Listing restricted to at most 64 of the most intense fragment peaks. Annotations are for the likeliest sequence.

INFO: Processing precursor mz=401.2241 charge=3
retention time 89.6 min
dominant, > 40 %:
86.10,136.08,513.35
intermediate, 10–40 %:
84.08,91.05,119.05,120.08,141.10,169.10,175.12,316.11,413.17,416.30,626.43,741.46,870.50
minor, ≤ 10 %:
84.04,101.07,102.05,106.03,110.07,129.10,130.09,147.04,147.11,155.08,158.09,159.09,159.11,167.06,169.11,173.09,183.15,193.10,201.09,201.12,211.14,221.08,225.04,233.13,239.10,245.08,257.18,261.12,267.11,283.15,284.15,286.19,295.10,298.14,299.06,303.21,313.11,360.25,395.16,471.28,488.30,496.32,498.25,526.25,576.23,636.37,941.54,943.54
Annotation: 175.12 (y1); 303.21 (y2); 416.30 (y3); 513.35 (y4); 257.18 (y4++); 626.43 (y5); 741.46 (y6); 870.50 (y7); 941.54 (y8); 471.28 (y8++); 261.12 (b2); 576.23 (b5); 158.09 (y1-NH3); 286.19 (y2-NH3); 496.32 (y4-NH3); 233.13 (a2); 141.10 (int PA-CO); 169.10 (int PA); 173.09 (int AE-CO); 183.15 (int LP-CO); 201.09 (int AE); 211.14 (int LP); 245.08 (int ED); 298.14 (int PAE); 316.11 (int AED); 413.17 (int PAED); 526.25 (int PAEDL); 84.04 (imm E-H2O); 84.08 (imm K-NH3); 86.10 (imm L/I); 102.05 (imm E); 136.08 (imm Y)
Proposed peptide: YPAEDLPIKR [0.99]
Elemental formula: C55H88N14O16 | Monoisotopic mass: 1200.6503 Da | Mass error: +0.2 ppm | Backbone bonds with an ion: 8 of 9 | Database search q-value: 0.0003 | Order taken from the database: Y1-P2

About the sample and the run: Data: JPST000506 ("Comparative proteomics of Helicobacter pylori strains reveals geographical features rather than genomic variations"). The study profiles the whole proteomes of 7 Helicobacter pylori strains by LC-MS/MS. It searches the data against a non-redundant tryptic peptide database built from 52 sequenced H. pylori genomes, so that strains without a sequenced genome can also be analysed. Strains are clustered by proteome profile and compared with genome-based clustering, and phosphorylation sites are identified. Experimental condition: organism: Helicobacter pylori. Enzyme used for proteolysis: trypsin.